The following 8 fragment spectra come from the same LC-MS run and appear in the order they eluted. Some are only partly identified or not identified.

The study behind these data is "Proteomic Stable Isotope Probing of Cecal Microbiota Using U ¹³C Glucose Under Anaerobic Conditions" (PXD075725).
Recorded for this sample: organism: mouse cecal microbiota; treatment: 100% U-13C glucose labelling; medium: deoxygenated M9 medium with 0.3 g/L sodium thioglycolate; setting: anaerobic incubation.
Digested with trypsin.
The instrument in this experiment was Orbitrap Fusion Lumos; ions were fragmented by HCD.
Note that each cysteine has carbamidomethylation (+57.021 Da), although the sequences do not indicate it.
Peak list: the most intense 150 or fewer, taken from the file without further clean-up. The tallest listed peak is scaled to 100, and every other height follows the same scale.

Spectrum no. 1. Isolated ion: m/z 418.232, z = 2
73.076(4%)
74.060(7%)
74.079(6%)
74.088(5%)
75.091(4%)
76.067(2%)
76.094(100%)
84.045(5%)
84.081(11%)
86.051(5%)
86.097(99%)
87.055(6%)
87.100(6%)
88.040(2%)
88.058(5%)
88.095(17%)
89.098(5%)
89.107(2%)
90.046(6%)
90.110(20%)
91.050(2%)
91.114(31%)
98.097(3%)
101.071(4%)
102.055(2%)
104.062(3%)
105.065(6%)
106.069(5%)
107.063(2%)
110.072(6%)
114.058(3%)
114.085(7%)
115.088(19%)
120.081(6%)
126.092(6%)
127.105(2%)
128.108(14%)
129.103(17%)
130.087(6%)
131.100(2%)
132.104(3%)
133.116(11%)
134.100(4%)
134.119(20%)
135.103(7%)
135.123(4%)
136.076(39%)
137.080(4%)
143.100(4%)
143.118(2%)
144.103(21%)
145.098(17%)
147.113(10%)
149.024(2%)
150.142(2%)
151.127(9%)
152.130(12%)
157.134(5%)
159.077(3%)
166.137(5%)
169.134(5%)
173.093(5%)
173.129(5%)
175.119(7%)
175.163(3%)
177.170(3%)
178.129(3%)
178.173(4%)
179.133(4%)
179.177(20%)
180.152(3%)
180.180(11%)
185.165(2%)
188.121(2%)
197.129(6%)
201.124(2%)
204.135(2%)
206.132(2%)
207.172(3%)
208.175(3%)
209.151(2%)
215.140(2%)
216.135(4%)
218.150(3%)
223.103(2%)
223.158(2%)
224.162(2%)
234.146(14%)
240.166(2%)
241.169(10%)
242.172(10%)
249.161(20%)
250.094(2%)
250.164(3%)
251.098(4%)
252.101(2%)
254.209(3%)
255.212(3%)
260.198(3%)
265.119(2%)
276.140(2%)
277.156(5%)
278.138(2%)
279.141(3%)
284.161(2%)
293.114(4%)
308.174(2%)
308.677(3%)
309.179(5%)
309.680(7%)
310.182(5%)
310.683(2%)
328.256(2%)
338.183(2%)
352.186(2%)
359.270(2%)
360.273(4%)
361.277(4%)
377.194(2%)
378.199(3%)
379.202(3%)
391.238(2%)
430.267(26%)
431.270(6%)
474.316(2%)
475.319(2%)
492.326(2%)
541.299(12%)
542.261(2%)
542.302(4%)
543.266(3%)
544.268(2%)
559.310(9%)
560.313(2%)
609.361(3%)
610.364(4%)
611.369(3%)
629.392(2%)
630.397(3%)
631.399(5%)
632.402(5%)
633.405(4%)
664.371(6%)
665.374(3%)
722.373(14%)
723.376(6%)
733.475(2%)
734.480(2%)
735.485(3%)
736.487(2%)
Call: IYEPVSK
Reliability: fair
Observed mass: 834.449 Da
Peak labels: immonium E-18 84.045 | immonium K-17 84.081 | immonium L/I 86.097 | immonium L/I isotope 87.100 | immonium E 102.055 | y1-18 129.103 | y1-17 130.087 | immonium Y 136.076 | immonium Y isotope 137.080 | y1 147.113 | y2-18 216.135 | y2 234.146 | a2 249.161 | a2 isotope 250.164 | b2 277.156 | internal PVS 284.161 | y4 430.267 | y4 isotope 431.270 | y5-18 541.299 | y5-18 isotope 542.302 | y5 559.310 | y5 isotope 560.313 | y6 722.373 | y6 isotope 723.376

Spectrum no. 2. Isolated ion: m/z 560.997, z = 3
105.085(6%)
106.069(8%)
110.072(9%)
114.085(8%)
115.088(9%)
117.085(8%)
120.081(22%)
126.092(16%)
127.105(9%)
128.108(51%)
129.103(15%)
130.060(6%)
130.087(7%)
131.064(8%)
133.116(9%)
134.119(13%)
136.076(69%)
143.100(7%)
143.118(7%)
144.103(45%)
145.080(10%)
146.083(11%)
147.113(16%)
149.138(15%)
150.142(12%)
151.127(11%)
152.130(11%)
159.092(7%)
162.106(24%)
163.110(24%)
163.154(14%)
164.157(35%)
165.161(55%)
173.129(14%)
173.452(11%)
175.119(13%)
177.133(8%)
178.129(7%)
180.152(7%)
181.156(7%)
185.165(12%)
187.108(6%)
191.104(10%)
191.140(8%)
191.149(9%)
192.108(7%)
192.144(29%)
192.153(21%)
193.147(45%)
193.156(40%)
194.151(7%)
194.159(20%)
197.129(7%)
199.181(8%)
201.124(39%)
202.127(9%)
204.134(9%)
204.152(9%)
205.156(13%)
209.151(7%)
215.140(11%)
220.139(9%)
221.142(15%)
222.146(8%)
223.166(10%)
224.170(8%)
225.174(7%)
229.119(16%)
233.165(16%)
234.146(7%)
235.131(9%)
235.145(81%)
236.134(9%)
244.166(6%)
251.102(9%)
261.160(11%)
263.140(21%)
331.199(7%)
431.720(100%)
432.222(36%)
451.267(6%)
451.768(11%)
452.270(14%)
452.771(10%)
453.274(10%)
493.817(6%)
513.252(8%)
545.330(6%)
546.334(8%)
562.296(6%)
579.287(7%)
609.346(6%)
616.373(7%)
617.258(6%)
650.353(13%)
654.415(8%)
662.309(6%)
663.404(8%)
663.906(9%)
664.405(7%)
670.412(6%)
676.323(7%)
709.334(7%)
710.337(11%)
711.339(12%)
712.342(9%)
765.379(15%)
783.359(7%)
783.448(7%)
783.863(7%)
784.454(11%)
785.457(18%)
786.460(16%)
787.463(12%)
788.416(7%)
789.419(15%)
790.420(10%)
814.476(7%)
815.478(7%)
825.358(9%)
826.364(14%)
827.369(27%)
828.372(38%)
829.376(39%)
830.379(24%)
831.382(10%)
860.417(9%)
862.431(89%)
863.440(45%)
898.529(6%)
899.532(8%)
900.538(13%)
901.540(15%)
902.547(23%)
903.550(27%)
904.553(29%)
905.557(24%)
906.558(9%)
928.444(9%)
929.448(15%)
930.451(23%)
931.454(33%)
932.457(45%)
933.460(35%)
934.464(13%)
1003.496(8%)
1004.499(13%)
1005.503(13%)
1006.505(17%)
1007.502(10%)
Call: none found
Observed mass: 1679.969 Da

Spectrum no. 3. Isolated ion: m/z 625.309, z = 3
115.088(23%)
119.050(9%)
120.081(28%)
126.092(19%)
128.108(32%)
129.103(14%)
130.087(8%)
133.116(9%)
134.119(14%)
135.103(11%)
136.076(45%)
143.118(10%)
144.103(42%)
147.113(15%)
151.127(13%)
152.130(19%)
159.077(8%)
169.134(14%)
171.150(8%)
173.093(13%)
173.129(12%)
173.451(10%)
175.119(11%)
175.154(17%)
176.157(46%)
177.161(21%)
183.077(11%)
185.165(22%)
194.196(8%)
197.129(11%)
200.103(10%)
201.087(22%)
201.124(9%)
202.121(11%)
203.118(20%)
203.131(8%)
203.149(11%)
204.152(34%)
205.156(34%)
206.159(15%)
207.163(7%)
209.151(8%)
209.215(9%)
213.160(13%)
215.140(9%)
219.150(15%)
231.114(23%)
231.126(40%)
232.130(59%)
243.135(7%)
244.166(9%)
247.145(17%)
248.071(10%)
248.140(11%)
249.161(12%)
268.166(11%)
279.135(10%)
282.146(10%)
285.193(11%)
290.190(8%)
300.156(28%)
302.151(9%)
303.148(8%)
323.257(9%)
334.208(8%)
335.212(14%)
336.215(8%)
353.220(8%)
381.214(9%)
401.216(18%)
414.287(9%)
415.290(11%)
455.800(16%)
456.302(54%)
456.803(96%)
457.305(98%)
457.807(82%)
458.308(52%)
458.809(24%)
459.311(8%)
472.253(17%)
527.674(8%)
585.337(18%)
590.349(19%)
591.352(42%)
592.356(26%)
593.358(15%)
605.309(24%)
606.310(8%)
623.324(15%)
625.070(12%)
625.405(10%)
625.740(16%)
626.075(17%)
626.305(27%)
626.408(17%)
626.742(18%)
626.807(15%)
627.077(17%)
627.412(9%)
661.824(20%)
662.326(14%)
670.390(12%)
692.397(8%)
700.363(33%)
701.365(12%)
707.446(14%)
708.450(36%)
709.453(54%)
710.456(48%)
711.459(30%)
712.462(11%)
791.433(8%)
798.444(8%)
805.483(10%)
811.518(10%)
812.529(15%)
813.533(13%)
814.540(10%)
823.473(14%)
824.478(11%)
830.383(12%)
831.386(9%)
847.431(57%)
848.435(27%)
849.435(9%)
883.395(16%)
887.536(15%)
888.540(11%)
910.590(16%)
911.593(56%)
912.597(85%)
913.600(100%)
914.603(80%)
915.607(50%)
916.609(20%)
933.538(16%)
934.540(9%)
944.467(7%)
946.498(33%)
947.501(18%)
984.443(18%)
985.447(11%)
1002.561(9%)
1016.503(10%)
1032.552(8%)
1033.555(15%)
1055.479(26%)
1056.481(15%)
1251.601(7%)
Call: QFYIAPVATSDSHFYK
Reliability: fair
Observed mass: 1872.905 Da
Peak labels: immonium F 120.081 | y1-18 129.103 | y1-17 130.087 | immonium Y 136.076 | y1 147.113 | a2 248.140 | b5-18 605.309 | b5-18 isotope 606.310 | b5 623.324 | y12^2+ 661.824 | y12^2+ isotope 662.326 | y7 883.395 | y8 984.443 | y8 isotope 985.447 | y9 1055.479 | y9 isotope 1056.481 | y11 1251.601

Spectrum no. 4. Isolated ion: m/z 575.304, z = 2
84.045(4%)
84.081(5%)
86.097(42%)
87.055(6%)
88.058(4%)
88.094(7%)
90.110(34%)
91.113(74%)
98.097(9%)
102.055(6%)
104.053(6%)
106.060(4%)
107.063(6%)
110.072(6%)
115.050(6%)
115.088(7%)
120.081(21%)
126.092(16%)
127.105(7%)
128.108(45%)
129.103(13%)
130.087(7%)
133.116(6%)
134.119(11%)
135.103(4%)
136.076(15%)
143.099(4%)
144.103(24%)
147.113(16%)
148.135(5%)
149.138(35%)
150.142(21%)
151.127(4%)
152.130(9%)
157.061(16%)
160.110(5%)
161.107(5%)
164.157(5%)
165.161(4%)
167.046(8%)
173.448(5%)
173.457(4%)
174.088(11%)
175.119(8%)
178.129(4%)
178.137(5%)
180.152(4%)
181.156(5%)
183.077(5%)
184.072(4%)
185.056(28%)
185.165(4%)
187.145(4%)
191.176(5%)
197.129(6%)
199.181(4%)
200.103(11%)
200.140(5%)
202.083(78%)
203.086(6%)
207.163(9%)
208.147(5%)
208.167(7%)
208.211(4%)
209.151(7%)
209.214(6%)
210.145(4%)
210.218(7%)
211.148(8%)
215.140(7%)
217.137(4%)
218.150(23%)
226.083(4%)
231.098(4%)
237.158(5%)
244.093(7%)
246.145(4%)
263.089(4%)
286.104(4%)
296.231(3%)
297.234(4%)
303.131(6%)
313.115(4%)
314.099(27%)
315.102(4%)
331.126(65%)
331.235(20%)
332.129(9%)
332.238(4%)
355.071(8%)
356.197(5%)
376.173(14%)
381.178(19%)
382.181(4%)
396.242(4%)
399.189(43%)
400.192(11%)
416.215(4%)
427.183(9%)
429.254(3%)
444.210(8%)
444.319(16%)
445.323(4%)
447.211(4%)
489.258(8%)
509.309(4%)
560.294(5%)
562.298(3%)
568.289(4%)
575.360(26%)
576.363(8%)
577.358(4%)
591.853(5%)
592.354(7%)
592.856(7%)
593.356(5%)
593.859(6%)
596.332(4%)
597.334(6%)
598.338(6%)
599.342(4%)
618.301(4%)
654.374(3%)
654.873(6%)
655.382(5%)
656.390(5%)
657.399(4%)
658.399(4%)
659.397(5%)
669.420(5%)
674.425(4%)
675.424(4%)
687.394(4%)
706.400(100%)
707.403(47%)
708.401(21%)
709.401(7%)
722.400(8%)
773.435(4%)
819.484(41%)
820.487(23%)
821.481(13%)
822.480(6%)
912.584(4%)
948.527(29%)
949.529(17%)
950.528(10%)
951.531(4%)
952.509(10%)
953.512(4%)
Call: SNEIMMLLAK
Reliability: firm
PTMs: none | Chemical formula: C49H88N12O15S2 | Cleavages seen: 7 of 9 | Observed mass: 1148.593 Da
Peak labels: immonium E-18 84.045 | immonium K-17 84.081 | immonium L/I 86.097 | immonium N 87.055 | immonium E 102.055 | immonium M 104.053 | y1-18 129.103 | y1-17 130.087 | y1 147.113 | a2 174.088 | b2-18 184.072 | b2-17 185.056 | y2-18 200.140 | b2 202.083 | b2 isotope 203.086 | y2 218.150 | internal NE-18 226.083 | internal NE 244.093 | internal MM 263.089 | a3 303.131 | b3-18 313.115 | b3-17 314.099 | b3-17 isotope 315.102 | b3 331.126 | y3 331.235 | b3 isotope 332.129 | y3 isotope 332.238 | internal IMM 376.173 | a4 416.215 | b4-17 427.183 | internal MLLA 429.254 | b4 444.210 | y4 444.319 | y4 isotope 445.323 | internal IMML 489.258 | y6 706.400 | y6 isotope 707.403 | y6 2nd isotope 708.401 | y6 3rd isotope 709.401 | y7 819.484 | y7 isotope 820.487 | y8 948.527 | y8 isotope 949.529 | y8 2nd isotope 950.528 | y8 3rd isotope 951.531

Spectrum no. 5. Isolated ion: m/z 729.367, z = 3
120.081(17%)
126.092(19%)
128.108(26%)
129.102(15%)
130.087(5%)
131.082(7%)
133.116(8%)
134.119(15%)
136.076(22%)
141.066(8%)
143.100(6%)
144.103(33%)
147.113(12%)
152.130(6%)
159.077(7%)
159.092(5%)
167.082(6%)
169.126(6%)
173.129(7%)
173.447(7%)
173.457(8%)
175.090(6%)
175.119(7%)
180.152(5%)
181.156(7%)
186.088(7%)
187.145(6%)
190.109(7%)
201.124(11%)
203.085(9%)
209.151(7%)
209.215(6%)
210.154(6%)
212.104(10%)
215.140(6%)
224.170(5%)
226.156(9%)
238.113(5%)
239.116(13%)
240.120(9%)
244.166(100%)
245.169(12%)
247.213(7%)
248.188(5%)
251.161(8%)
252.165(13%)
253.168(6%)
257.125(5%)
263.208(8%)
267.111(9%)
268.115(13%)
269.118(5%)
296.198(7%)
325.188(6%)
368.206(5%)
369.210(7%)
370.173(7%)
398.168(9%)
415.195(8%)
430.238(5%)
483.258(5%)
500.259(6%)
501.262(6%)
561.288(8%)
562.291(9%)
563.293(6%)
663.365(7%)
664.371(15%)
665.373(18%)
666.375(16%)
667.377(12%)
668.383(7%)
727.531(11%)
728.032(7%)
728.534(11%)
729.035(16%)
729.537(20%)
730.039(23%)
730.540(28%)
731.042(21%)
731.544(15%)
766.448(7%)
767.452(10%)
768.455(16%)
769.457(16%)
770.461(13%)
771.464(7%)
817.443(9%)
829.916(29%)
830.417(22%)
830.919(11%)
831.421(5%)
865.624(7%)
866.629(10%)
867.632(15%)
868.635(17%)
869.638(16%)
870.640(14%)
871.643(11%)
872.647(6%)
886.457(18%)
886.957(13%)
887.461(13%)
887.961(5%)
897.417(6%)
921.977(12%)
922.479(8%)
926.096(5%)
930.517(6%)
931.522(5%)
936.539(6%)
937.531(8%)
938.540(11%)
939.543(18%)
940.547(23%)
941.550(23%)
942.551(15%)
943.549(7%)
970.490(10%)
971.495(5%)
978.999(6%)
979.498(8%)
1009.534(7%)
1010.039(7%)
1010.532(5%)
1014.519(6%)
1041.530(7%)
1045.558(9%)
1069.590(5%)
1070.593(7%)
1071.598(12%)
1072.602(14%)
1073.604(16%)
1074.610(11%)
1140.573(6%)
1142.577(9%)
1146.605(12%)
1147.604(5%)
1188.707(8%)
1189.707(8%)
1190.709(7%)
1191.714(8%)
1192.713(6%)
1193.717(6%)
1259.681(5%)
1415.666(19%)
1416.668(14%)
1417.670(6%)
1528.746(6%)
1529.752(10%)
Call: GTANAIYQNISFIDRYDPK
Reliability: good
PTMs: none | Chemical formula: C98H148N26O31 | Cleavages seen: 8 of 18 | Observed mass: 2185.079 Da
Peak labels: immonium F 120.081 | y1-18 129.102 | y1-17 130.087 | a2 131.082 | immonium Y 136.076 | b2-18 141.066 | y1 147.113 | b2 159.077 | b3-18 212.104 | y2-18 226.156 | y2 244.166 | y2 isotope 245.169 | internal ANA 257.125 | b5-17 398.168 | b5 415.195 | y13^2+ 829.916 | y13^2+ isotope 830.417 | y13^2+ 2nd isotope 830.919 | y13^2+ 3rd isotope 831.421 | y14^2+ 886.457 | y14^2+ isotope 886.957 | y14^2+ 2nd isotope 887.461 | y14^2+ 3rd isotope 887.961 | y15^2+ 921.977 | y15^2+ isotope 922.479 | y16-17^2+ 970.490 | y16^2+ 978.999 | y16^2+ isotope 979.498 | y17^2+ 1014.519 | y9 1140.573

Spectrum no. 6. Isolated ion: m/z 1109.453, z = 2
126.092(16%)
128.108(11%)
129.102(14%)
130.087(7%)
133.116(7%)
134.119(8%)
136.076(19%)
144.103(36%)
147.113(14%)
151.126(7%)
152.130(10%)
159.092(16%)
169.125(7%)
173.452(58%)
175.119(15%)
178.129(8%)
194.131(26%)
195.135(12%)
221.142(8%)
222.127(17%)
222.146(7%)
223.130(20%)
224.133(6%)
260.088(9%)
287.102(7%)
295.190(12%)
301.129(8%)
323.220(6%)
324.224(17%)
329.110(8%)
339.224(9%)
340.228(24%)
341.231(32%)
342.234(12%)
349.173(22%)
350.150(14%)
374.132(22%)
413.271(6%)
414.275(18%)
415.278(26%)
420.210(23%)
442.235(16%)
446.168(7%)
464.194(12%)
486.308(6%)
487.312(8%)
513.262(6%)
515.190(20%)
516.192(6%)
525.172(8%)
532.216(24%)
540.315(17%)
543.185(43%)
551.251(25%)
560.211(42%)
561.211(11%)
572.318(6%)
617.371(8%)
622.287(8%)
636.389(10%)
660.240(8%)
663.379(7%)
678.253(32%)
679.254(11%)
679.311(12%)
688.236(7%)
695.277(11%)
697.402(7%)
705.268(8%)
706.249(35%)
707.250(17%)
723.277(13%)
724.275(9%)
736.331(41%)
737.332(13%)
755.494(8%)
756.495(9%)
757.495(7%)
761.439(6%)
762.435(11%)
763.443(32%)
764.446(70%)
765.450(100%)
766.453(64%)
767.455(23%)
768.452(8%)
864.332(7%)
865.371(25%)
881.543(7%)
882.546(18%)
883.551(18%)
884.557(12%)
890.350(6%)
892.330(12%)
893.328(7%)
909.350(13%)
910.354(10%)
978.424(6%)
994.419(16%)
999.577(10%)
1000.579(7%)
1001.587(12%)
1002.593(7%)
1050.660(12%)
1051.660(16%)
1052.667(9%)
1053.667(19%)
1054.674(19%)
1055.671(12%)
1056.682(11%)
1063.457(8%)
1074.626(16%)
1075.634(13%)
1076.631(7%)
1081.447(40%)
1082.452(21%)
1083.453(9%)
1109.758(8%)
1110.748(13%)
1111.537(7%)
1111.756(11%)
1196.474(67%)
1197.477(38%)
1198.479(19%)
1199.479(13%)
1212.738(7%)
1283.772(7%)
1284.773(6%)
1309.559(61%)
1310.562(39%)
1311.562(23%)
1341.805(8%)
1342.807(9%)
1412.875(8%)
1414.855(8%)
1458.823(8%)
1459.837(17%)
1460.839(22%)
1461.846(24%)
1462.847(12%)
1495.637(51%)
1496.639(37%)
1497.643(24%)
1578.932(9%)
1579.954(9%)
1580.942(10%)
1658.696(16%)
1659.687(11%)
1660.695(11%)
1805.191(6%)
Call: SGDNWYWLDGEEGGAM(ox)ATDK
Reliability: good
PTMs: oxidation on M16 | Chemical formula: C95H132N24O36S | Cleavages seen: 8 of 19 | Observed mass: 2216.891 Da
Peak labels: y1-18 129.102 | y1-17 130.087 | immonium Y 136.076 | y1 147.113 | immonium W 159.092 | b3 260.088 | b4 374.132 | internal NWY 464.194 | a5 532.216 | b5-17 543.185 | b5 560.211 | b5 isotope 561.211 | a6 695.277 | b6-18 705.268 | b6-17 706.249 | b6-17 isotope 707.250 | b6 723.277 | b6 isotope 724.275 | b7-17 892.330 | b7-17 isotope 893.328 | b7 909.350 | b7 isotope 910.354 | y11 1081.447 | y11 isotope 1082.452 | y11 2nd isotope 1083.453 | y12 1196.474 | y12 isotope 1197.477 | y12 2nd isotope 1198.479 | y12 3rd isotope 1199.479 | y13 1309.559 | y13 isotope 1310.562 | y13 2nd isotope 1311.562 | y14 1495.637 | y14 isotope 1496.639 | y14 2nd isotope 1497.643 | y15 1658.696 | y15 isotope 1659.687 | y15 2nd isotope 1660.695

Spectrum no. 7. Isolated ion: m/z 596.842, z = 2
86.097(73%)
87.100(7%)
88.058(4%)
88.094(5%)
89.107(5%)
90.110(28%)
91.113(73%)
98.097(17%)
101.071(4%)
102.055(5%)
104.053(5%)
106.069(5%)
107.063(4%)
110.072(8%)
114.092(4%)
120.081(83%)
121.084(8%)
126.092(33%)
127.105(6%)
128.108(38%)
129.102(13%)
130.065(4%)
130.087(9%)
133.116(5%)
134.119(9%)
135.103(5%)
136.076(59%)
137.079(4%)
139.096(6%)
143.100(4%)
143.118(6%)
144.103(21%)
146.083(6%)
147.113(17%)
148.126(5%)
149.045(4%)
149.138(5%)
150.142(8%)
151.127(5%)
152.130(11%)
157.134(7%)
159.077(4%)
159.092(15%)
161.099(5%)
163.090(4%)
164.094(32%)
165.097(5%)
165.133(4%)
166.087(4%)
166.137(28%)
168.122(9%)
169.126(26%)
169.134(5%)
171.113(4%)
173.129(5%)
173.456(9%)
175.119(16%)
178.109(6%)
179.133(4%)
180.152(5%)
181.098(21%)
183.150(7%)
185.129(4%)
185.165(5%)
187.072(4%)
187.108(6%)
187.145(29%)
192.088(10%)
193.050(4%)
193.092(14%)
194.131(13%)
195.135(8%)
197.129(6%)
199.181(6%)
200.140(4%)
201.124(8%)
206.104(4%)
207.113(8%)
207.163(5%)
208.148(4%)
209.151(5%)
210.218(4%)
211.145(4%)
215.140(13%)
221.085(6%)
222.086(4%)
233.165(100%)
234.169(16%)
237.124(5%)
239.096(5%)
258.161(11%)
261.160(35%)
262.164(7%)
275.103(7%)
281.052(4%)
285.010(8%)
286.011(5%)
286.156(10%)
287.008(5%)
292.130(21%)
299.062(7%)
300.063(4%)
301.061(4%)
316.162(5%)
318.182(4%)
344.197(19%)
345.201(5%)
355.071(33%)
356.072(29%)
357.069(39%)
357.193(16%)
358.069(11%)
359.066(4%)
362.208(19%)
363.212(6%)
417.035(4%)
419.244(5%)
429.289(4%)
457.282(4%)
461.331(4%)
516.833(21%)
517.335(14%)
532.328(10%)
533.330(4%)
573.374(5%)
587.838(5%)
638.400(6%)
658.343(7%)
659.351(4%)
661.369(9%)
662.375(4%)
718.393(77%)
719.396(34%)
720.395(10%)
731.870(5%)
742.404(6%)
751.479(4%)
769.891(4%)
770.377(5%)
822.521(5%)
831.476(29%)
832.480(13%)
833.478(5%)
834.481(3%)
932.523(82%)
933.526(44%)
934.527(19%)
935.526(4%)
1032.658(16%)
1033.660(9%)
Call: FITIGEIMLR
Reliability: firm
PTMs: none | Chemical formula: C55H93N13O14S | Cleavages seen: 7 of 9 | Observed mass: 1191.669 Da
Peak labels: immonium L/I 86.097 | immonium L/I isotope 87.100 | immonium E 102.055 | immonium M 104.053 | immonium F 120.081 | immonium F isotope 121.084 | y1 175.119 | a2 233.165 | a2 isotope 234.169 | b2 261.160 | b2 isotope 262.164 | b3-18 344.197 | b3-18 isotope 345.201 | b3 362.208 | b3 isotope 363.212 | y3 419.244 | b4-18 457.282 | y4 532.328 | y4 isotope 533.330 | precursor-18^2+ 587.838 | y5 661.369 | y5 isotope 662.375 | y6 718.393 | y6 isotope 719.396 | y6 2nd isotope 720.395 | y7 831.476 | y7 isotope 832.480 | y7 2nd isotope 833.478 | y7 3rd isotope 834.481 | y8 932.523 | y8 isotope 933.526 | y8 2nd isotope 934.527 | y8 3rd isotope 935.526

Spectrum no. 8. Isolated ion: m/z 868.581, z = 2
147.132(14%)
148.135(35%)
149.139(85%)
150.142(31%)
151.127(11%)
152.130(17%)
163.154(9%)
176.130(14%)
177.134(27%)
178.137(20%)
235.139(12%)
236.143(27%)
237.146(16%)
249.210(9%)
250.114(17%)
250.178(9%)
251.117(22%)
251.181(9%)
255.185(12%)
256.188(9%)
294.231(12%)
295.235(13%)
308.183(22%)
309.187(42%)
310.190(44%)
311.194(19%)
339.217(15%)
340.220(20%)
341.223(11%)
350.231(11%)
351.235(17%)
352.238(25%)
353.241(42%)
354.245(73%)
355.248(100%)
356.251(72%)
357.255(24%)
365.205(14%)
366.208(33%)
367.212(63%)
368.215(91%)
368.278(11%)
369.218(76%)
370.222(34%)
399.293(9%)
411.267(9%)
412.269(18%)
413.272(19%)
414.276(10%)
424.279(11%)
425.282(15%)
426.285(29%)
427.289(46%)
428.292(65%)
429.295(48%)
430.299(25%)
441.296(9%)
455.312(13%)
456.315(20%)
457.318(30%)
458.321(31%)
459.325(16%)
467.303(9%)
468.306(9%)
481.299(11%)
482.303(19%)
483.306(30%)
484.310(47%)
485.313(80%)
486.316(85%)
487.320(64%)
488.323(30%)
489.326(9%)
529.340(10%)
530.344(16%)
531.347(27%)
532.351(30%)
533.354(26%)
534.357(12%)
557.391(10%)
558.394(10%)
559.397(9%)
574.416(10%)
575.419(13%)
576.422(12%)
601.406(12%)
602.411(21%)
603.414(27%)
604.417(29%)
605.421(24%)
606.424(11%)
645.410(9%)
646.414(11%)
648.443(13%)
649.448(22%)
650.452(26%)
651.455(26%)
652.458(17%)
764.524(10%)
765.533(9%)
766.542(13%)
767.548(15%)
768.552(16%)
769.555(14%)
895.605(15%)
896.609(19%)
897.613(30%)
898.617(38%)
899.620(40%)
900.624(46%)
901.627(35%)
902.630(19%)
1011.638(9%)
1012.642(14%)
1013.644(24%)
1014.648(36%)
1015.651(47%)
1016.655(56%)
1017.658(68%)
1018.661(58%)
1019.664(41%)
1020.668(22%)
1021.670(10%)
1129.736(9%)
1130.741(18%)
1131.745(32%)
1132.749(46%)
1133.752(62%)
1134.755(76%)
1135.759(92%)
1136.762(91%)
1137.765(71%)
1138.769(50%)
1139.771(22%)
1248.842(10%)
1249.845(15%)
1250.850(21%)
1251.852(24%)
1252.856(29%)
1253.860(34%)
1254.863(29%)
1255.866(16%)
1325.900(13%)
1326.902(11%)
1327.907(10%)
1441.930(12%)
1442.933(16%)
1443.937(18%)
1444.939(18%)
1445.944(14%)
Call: unknown
Observed mass: 1735.147 Da